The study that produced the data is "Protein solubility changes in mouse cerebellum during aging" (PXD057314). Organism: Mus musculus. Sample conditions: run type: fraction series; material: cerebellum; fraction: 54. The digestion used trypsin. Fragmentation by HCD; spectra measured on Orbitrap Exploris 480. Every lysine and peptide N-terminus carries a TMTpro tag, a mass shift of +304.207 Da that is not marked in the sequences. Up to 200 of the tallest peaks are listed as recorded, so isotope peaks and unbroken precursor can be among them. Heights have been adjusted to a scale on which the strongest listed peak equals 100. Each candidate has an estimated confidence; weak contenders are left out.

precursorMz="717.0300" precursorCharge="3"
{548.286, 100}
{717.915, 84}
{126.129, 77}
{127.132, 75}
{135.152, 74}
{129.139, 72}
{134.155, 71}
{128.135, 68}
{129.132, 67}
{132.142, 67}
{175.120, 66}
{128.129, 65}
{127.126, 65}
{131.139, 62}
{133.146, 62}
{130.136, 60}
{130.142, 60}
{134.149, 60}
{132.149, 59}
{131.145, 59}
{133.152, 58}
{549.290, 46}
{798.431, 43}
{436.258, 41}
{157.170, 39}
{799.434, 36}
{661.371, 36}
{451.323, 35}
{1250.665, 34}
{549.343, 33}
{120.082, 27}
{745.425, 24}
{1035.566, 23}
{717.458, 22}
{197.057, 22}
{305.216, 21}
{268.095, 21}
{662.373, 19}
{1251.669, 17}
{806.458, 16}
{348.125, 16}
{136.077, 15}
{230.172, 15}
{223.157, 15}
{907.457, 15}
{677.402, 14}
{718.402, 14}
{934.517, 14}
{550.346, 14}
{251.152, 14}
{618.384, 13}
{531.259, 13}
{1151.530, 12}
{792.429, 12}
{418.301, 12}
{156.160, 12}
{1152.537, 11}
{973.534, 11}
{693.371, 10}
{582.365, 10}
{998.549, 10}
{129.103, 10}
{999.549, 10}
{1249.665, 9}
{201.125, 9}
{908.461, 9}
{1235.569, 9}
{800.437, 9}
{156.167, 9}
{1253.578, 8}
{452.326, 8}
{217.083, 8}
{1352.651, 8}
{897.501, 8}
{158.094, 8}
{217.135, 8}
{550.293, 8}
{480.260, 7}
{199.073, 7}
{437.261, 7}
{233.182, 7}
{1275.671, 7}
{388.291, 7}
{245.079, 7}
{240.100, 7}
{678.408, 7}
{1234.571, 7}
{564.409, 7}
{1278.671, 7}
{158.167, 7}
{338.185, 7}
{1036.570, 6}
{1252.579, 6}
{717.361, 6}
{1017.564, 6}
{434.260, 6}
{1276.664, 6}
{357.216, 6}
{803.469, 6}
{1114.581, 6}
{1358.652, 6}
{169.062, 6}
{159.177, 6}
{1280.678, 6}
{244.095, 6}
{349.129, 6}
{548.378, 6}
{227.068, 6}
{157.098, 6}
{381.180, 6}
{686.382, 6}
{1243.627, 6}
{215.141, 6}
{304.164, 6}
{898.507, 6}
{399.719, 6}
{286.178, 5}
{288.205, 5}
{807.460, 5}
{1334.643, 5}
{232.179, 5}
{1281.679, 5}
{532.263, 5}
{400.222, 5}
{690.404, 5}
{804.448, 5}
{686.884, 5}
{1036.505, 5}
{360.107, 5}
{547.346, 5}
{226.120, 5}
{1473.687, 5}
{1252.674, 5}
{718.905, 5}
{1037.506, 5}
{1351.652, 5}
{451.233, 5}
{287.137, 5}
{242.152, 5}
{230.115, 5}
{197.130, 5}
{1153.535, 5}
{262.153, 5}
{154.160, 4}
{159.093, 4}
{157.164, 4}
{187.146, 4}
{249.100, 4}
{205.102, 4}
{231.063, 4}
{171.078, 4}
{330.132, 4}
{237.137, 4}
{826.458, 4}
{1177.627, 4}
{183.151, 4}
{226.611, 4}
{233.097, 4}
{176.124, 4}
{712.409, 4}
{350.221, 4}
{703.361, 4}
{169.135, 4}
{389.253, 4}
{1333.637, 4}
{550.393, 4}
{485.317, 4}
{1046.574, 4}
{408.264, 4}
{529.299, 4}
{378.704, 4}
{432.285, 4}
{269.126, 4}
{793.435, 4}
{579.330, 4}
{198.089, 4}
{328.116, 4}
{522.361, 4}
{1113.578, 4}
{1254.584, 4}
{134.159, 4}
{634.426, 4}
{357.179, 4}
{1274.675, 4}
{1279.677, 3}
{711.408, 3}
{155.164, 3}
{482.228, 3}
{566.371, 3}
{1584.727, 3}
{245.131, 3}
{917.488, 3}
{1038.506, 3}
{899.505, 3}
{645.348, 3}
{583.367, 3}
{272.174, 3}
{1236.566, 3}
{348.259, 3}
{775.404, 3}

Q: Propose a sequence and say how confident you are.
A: {"MLQDDEDTVHLPFER": 0.99}

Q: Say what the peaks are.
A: Imm-F = 120.082, tag reporter = 126.129, tag reporter = 127.126, tag reporter = 127.132, tag reporter = 128.129, tag reporter = 128.135, tag reporter = 129.132, tag reporter = 129.139, tag reporter = 130.136, tag reporter = 130.142, tag reporter = 131.139, tag reporter = 131.145, tag reporter = 132.142, tag reporter = 132.149, tag reporter = 133.146, tag reporter = 133.152, tag reporter = 134.149, tag reporter = 134.155, tag reporter = 134.159, tag reporter = 135.152, y1-NH3 = 158.094, y1 = 175.120, y1 isotope = 176.124, y3++ = 226.120, y2-NH3 = 287.137, y2 = 304.164, intact tag = 305.216, internal-TVH = 338.185, internal-VHL = 350.221, internal-LQD = 357.179, internal-DDE = 360.107, y6++ = 399.719, y6++ isotope = 400.222, a1 = 408.264, b1 = 436.258, b1 isotope = 437.261, y3 = 451.233, y4-NH3 = 531.259, y4-NH3 isotope = 532.263, y4 = 548.286, y4 isotope = 549.290, b2 = 549.343, y4 2nd isotope = 550.293, b2 isotope = 550.346, y5 = 661.371, y5 isotope = 662.373, b3 = 677.402, b3 isotope = 678.408, b4-NH3 = 775.404, b4 = 792.429, b4 isotope = 793.435, y6 = 798.431, y6 isotope = 799.434, y6 2nd isotope = 800.437, y7 = 897.501, y7 isotope = 898.507, y7 2nd isotope = 899.505, b5 = 907.457, b5 isotope = 908.461, y8 = 998.549, y8 isotope = 999.549, b6 = 1036.505, b6 isotope = 1037.506, b6 2nd isotope = 1038.506, y9 = 1113.578, b7 = 1151.530, b7 isotope = 1152.537, b7 2nd isotope = 1153.535, b8-H2O = 1234.571, b8-H2O isotope = 1235.569, b8-H2O 2nd isotope = 1236.566, b8 = 1252.579, b8 isotope = 1253.578, b8 2nd isotope = 1254.584, b9-H2O = 1333.637, b9-H2O isotope = 1334.643, b9 = 1351.652

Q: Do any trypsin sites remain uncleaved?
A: None present.

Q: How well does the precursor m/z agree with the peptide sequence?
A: Since the calculated m/z is 717.0233, the error works out to +9.3 ppm.